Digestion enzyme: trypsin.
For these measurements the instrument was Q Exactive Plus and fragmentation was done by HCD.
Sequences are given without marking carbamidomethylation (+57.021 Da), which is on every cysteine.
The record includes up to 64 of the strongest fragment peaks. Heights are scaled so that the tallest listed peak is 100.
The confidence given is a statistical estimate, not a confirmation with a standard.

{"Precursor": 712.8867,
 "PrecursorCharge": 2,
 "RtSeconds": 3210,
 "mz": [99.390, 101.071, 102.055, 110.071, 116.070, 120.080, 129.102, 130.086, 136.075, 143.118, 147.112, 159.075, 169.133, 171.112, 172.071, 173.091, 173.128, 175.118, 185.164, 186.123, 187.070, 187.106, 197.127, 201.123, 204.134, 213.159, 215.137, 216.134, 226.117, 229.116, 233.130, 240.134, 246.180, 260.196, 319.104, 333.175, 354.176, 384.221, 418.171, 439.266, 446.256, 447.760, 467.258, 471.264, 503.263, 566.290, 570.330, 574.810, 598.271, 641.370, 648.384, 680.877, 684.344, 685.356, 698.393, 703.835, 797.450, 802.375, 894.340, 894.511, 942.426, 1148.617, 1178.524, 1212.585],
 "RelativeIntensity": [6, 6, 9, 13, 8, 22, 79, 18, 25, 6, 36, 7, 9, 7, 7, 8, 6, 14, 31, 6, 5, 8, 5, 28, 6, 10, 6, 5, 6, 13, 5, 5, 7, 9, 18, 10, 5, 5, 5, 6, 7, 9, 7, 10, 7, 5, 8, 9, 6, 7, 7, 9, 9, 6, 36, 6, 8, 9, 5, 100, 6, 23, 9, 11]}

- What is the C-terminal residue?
  Arginine, symbol R.

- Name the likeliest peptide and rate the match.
  VIGGGM[Oxidation]PVGAVAGPAR
Posterior probability: 99%

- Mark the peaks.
  172.071 → internal GGG
175.118 → y1
185.164 → a2
213.159 → b2
226.117 → internal AGP
319.104 → internal GGGM[Oxidation]
384.221 → b5
447.760 → y10^2
467.258 → b6-CH4SO
471.264 → y5
570.330 → y6
641.370 → y7
698.393 → y8
797.450 → y9
894.511 → y10
1148.617 → y14-CH4SO

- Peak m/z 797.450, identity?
  The peak at m/z 797.450 is assigned to y9, which represents the last 9 residues (VGAVAGPAR), charge 1+.